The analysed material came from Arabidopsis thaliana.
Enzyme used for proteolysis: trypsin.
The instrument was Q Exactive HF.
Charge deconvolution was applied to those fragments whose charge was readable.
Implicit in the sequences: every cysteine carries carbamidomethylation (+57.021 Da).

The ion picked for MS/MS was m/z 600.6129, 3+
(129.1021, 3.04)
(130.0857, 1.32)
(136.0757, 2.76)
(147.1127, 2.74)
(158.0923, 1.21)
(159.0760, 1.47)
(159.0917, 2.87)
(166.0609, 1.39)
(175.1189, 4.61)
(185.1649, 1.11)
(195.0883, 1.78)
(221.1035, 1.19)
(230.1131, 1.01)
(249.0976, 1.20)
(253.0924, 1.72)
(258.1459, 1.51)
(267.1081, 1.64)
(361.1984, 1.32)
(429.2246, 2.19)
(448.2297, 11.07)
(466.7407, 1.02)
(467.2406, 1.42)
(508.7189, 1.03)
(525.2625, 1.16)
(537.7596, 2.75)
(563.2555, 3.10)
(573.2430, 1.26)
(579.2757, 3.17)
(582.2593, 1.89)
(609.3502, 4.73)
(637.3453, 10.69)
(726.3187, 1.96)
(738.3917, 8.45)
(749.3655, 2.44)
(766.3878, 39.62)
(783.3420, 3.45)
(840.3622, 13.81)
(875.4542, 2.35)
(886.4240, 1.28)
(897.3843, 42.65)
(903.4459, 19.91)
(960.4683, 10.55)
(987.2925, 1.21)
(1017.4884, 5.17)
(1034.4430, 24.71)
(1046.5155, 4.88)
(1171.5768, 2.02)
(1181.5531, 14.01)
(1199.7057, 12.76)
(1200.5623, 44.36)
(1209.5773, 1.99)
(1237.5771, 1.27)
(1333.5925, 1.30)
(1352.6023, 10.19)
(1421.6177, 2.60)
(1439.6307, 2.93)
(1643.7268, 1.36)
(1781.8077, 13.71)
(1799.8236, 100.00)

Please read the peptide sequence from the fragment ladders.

The precursor ion (m/z 600.6129, charge 3+) has a neutral mass of 1798.817 Da.

From a start of water plus a proton (19.018), the y ions read from the C-terminal end:
y1 175.1189: +156.1011 = R
y2 361.1984: +186.0795 = W
y3 448.2297: +87.0313 = S
y4 563.2555: +115.0258 = D
y5 726.3187: +163.0632 = Y
y6 783.3420: +57.0233 = G
y7 840.3622: +57.0202 = G
y8 897.3843: +57.0221 = G
y9 1034.4430: +137.0587 = H
y? 1333.5925: +299.1495 = a gap (could be L/I + W, in either order)
y? 1643.7268: +310.1343 = a gap (could be F + Y, in either order)
Remainder from the last y ion to MH+: 156.10 = R

Reading from the N-terminal end, the b series starts at a proton (1.007):
b? 467.2406: +466.2333 = residues left unassigned
b? 637.3453: +170.1047 = a gap (could be A + V, or G + L/I, in either order)
b? 766.3878: +129.0425 = E
b? 903.4459: +137.0581 = H
b? 960.4683: +57.0224 = G
b? 1017.4884: +57.0201 = G
b? 1237.5771: +220.0887 = a gap (could be G + Y, in either order)
b? 1352.6023: +115.0252 = D
b? 1439.6307: +87.0284 = S
MH+ less water exceeds the last b ion by 342.18, corresponding to a gap (could be R + W, in either order)

That gives R[310.1343][170.1047]EHGGGYDSWR; these steps do not settle the rest.

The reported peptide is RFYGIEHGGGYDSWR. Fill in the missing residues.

310.1343: FY, 310.132 by calculation
170.1047: GI, 170.106 by calculation
The peptide's calculated mass is 1798.818 Da.

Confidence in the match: 0.99
Explained peaks: imm Y 136.0757; y1-NH3 158.0923; imm W 159.0917; y1 175.1189; int. HG 195.0883; int. EH-H2O 249.0976; int. EH 267.1081; y2 361.1984; y3 448.2297; b3 467.2406; y9-H2O++ 508.7189; b10++ 537.7596; y4 563.2555; y10-H2O++ 573.2430; a5 609.3502; b5 637.3453; y5 726.3187; a6 738.3917; b6-NH3 749.3655; b6 766.3878; y6 783.3420; y7 840.3622; a7 875.4542; b7-NH3 886.4240; y8 897.3843; b7 903.4459; b8 960.4683; b9 1017.4884; y9 1034.4430; a11 1209.5773; b11 1237.5771; y12 1333.5925; b12 1352.6023; b13-H2O 1421.6177; b13 1439.6307; y14 1643.7268; prec 1799.8236